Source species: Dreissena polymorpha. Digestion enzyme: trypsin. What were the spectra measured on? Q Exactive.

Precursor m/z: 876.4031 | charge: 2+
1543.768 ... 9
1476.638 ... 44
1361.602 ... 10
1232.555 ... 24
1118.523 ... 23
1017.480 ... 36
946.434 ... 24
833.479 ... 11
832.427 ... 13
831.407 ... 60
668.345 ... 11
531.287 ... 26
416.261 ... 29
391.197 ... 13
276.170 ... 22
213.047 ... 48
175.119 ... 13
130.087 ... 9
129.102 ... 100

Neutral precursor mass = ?
Computed: 1750.792 Da. Method: (m/z − 1.00728) × 2.

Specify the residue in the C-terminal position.
It is arginine (R).

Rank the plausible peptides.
{"FKDENTADYHDLQR": "secure"}

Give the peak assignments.
831.407 is y(6); 1476.638 is y(12); 1017.480 is y(8); 416.261 is y(3); 531.287 is y(4); 946.434 is y(7); 1232.555 is y(10); 1118.523 is y(9); 276.170 is b(2); 175.119 is y(1); 391.197 is b(3); 668.345 is y(5); 1361.602 is y(11)

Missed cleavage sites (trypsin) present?
Number missed: 1, directly after K2.

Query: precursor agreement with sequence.
The computed m/z is 876.4028; the error is therefore +0.3 ppm.

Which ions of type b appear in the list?
b2 and b3.

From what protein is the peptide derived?
Uncharacterized protein (DPMN_116263, A0A9D4QTE2), residues 42 to 55.